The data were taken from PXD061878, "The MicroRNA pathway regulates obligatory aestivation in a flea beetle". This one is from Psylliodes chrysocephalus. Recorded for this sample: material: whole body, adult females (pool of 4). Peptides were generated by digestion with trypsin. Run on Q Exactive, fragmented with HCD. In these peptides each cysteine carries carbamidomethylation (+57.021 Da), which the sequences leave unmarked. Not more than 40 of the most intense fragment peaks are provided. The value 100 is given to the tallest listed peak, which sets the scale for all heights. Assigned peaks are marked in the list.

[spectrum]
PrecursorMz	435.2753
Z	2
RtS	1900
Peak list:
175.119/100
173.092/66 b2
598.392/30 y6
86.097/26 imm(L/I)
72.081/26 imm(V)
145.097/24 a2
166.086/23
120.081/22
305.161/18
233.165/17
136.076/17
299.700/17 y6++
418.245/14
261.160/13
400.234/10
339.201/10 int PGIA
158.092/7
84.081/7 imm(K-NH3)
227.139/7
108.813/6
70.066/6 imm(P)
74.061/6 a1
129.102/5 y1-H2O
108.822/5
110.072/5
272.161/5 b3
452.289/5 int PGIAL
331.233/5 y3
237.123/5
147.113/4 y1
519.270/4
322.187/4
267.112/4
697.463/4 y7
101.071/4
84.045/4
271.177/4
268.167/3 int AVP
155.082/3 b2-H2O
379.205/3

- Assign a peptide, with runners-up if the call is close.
  1) TAVPGIALK | very strong, 98%

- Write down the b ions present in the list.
  b2 and b3.